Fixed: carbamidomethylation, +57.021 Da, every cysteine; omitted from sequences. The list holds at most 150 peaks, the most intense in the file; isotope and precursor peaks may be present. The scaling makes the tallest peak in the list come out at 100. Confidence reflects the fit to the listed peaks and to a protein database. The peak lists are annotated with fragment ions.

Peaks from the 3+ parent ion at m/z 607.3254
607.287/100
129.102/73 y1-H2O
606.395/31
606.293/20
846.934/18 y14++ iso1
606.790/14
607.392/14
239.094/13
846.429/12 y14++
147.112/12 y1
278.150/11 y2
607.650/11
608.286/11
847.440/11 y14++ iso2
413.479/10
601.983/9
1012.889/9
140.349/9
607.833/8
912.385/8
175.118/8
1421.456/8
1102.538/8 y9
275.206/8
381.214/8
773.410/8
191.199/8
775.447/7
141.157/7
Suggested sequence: KFEGKKPDQIELEMK
Match confidence: 90%
Cleavages seen: 4 of 14
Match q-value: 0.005
Species: Bacillus atrophaeus
Neutral mass: 1818.954 Da

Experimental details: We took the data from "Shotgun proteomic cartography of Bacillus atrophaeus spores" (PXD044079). The biological source of the sample is Bacillus atrophaeus ATCC 9372. The proteins underwent trypsin digestion. Instrument for these spectra: Q Exactive HF.